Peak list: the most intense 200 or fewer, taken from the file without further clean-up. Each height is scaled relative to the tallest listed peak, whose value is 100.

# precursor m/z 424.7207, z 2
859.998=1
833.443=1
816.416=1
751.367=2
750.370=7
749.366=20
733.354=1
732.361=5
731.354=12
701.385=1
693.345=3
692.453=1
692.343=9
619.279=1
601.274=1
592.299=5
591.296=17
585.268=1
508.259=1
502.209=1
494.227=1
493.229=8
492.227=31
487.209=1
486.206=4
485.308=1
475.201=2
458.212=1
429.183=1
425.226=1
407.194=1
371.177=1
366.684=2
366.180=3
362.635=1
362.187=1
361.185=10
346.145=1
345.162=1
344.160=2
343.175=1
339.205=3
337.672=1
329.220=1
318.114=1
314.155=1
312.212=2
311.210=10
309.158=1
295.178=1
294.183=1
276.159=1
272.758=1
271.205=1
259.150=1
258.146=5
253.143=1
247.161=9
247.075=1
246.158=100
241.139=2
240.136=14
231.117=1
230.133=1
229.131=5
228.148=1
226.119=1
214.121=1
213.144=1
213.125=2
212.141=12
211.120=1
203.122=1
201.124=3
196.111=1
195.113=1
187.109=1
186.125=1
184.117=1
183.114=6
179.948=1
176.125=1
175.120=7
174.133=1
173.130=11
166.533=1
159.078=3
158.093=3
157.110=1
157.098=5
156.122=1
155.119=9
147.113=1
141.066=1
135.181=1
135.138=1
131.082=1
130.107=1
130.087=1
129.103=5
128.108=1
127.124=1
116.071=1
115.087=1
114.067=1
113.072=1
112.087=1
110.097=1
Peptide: VGTVMDAR 99%
Modifications: none
Theoretical neutral mass: 847.4222 Da
Precursor mass error: +5.5 ppm
Matched intensity: 83%
Bonds covered: 7 of 7
Measured neutral mass: 847.427 Da
Fragment annotation: immonium R-NH3 at 112.087, a2 at 129.103, a2 iso1 at 130.107, int. GT-CO at 131.082, int. GT-H2O at 141.066, b2 at 157.098, y1-H2O at 157.110, y1-NH3 at 158.093, int. GT at 159.078, int. TV-CO at 173.130, int. TV-CO iso1 at 174.133, y1 at 175.120, y1 iso1 at 176.125, int. TV-H2O at 183.114, int. TV-H2O iso1 at 184.117, int. TV at 201.124, int. VM-CO at 203.122, y2-H2O at 228.148, y2-NH3 at 229.131, y2-NH3 iso1 at 230.133, int. VM at 231.117, b3-H2O at 240.136, b3-H2O iso1 at 241.139, y2 at 246.158, int. MD at 247.075, y2 iso1 at 247.161, b3 at 258.146, b3 iso1 at 259.150, int. MDA at 318.114, y6-H2O++ at 337.672, b4-H2O at 339.205, y3-H2O at 343.175, y3-NH3 at 344.160, y3-NH3 iso1 at 345.162, int. VMD at 346.145, y3 at 361.185, y3 iso1 at 362.187, y7-H2O++ at 366.180, y7-H2O++ iso1 at 366.684, y4-NH3 at 475.201, y4 at 492.227, y4 iso1 at 493.229, y4 iso2 at 494.227, y5 at 591.296, y5 iso1 at 592.299, y6 at 692.343, y6 iso1 at 693.345, y7-H2O at 731.354, y7-H2O iso1 at 732.361, y7 at 749.366, y7 iso1 at 750.370, y7 iso2 at 751.367

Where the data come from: The sample is from Homo sapiens. Fragmentation mode: HCD.